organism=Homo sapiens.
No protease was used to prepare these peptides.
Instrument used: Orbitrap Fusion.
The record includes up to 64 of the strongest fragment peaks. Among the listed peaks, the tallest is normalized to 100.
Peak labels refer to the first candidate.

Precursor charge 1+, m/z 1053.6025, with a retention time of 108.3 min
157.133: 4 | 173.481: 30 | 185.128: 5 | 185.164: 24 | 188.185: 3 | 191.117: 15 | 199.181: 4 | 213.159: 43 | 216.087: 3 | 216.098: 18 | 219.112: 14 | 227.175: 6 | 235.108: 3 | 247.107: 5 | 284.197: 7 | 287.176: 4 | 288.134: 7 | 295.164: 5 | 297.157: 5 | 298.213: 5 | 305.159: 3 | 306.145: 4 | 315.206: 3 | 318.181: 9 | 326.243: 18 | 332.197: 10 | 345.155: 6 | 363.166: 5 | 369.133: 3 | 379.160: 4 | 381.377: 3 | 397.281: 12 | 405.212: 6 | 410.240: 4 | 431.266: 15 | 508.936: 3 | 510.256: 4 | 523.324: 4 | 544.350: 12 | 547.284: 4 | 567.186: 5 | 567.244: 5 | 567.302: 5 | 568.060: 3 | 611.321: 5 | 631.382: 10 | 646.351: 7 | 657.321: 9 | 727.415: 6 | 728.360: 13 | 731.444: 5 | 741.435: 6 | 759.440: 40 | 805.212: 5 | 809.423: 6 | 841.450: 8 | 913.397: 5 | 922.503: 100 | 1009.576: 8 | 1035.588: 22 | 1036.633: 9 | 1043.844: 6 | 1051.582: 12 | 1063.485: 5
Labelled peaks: [(295.164, "y2 +YL"), (510.256, "y4 +SQ"), (657.321, "y5 +F"), (728.360, "y6 +A"), (841.450, "y7 +I"), (213.159, "b2 +VL"), (326.243, "b3 +I"), (397.281, "b4 +A"), (544.350, "b5 +F"), (631.382, "b6 +S"), (759.440, "b7 +Q"), (922.503, "b8 +Y"), (405.212, "y3-H2O"), (741.435, "b7-H2O"), (185.164, "a2"), (731.444, "a7"), (1035.588, "precursor-H2O"), (157.133, "IA-CO internal"), (185.128, "IA internal"), (191.117, "AF-CO internal"), (199.181, "LI-CO internal"), (216.098, "SQ internal"), (219.112, "AF internal"), (227.175, "LI internal"), (235.108, "FS internal"), (288.134, "AFS-H2O internal"), (298.213, "LIA internal"), (306.145, "AFS internal"), (332.197, "IAF internal"), (345.155, "FSQ-H2O internal"), (363.166, "FSQ internal"), (379.160, "SQY internal")]
Best hit: VLIAFSQYL, probability 99%
PTMs: none | Molecular formula: C52H80N10O13 | Monoisotopic mass: 1052.5906 Da | Precursor mass error: +4.4 ppm | Bond coverage: 7 of 8 | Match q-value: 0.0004 | From protein: Albumin (ALB, P02769) | Residues: 47-55 | Taxon: Bos taurus | Observed mass: 1052.595 Da